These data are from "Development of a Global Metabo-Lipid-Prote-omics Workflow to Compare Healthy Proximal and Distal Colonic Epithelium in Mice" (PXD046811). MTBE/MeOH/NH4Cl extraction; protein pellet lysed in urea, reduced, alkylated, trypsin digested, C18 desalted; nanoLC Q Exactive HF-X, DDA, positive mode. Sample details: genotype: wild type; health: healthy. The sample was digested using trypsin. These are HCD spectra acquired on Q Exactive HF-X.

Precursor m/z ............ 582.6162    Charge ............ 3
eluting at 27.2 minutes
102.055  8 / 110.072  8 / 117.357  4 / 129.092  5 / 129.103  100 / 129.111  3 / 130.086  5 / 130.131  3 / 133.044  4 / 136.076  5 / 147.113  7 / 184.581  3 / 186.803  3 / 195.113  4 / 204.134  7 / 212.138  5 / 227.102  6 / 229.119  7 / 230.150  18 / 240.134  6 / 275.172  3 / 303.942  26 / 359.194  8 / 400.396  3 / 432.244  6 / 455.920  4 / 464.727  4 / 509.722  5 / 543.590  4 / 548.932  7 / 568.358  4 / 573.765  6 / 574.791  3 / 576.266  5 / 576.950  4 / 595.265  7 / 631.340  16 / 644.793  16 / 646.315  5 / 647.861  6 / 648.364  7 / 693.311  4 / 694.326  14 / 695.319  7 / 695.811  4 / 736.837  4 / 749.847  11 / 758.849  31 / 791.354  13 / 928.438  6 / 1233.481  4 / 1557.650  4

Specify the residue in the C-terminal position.
It is lysine (K).

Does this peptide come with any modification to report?
Yes, namely carbamidomethylation on C6 and carbamidomethylation on C9.

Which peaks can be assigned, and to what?
147.113 → y1
204.134 → y2
275.172 → y3
631.340 → y7
928.438 → y9
595.265 → y11^2+
644.793 → y12^2+
694.326 → y13^2+
758.849 → y14^2+
548.932 → y15^3+
230.150 → b2
359.194 → b3
129.103 → y1-H2O
130.086 → y1-NH3
749.847 → y14-H2O^2+
212.138 → b2-H2O
791.354 → b15-H2O^2+
102.055 → imm E
110.072 → imm H
133.044 → imm C(cam)

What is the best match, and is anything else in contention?
1. TKEVVC[Carbamidomethyl]THC[Carbamidomethyl]PTGTAGK [99%]